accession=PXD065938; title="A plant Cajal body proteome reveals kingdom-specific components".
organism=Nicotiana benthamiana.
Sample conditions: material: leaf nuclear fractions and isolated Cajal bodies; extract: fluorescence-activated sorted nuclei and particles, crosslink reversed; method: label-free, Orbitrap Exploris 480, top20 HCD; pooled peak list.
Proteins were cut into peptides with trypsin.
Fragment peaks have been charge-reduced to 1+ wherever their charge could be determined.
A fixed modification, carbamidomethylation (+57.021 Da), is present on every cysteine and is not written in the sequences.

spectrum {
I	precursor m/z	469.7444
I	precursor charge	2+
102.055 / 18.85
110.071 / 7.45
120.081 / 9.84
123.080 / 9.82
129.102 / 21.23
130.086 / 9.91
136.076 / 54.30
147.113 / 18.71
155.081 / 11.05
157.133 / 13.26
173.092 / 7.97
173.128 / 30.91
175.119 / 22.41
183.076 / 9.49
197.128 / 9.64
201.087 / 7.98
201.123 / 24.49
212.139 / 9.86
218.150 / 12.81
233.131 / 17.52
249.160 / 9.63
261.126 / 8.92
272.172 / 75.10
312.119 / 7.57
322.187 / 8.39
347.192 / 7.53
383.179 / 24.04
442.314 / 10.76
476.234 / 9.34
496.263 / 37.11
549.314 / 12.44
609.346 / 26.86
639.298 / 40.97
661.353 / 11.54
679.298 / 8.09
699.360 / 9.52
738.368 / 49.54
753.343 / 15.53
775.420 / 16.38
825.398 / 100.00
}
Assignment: ISVYEEAK
Reliability: 99%
Other candidates: none close
Chemical formula: C42H67N9O15 | Calculated mass: 937.4757 Da | Intensity explained: 52% | Bond coverage: 7 of 7 | Stretches of unproven order: none
Labelled peaks:
y_7 825.398
immonium Y 136.076
y_6 738.368
y_5 639.298
a_2 173.128
b_2 201.123
y_1-H2O 129.102
immonium E 102.055
y_1 147.113
y_2 218.150
y_1-NH3 130.086
int EA-H2O 183.076
y_4 476.234
int EA 201.087
int EA-CO 173.092
y_3 347.192